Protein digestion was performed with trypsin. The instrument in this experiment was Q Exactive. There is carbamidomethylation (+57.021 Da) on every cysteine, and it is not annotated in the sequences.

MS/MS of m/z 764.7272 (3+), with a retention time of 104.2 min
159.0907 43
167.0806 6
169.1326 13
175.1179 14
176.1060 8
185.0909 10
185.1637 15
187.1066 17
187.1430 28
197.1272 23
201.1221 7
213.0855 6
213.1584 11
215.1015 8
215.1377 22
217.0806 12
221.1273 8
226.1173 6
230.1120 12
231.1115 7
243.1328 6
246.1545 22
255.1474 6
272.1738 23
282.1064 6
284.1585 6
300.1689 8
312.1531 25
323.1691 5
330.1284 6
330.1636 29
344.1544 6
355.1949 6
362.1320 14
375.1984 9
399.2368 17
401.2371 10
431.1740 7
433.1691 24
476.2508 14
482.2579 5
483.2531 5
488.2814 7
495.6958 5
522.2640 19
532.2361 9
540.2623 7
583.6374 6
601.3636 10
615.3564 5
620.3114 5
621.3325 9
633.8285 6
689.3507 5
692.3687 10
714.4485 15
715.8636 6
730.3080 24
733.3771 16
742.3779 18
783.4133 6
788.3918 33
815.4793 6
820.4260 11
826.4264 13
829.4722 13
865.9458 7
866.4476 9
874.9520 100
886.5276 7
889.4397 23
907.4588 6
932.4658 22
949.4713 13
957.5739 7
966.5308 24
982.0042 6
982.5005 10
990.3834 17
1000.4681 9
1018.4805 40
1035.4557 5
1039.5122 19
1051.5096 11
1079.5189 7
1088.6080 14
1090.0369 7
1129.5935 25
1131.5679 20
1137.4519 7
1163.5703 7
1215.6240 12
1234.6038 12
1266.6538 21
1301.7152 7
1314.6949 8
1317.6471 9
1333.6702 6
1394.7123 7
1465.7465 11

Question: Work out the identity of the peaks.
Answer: 175.1179 y_1 | 187.1430 a_2 | 197.1272 b_2-H2O | 215.1377 b_2 | 246.1545 y_2 | 284.1585 internal-PSV | 312.1531 b_3-H2O | 330.1284 internal-DVD | 330.1636 b_3 | 355.1949 internal-PSVA | 375.1984 y_3 | 431.1740 internal-TDVD | 483.2531 internal-PSVAQ | 488.2814 y_4 | 601.3636 y_5 | 620.3114 internal-PSVAQH | 633.8285 y_10++ | 689.3507 y_11-NH3++ | 714.4485 y_6 | 733.3771 y_12++ | 826.4264 y_14++ | 829.4722 y_7 | 865.9458 y_15-H2O++ | 866.4476 y_15-NH3++ | 874.9520 y_15++ | 932.4658 y_16++ | 966.5308 y_8 | 982.0042 y_17++ | 982.5005 y_17++ isotope | 1039.5122 y_18++ | 1090.0369 y_19++ | 1129.5935 y_9 | 1163.5703 b_11 | 1266.6538 y_10 | 1394.7123 y_11 | 1465.7465 y_12

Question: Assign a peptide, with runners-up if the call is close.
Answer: LTDVDPSVAQHYHDILLEAR
Posterior probability: 0.99
Lower-ranked matches: none close

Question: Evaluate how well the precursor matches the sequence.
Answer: Compared with the calculated m/z (764.7255), the error amounts to +2.2 ppm.

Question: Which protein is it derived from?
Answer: IQ motif containing GTPase activating protein 1 (IQGAP1, A0A671W2W0), residues 661 to 680.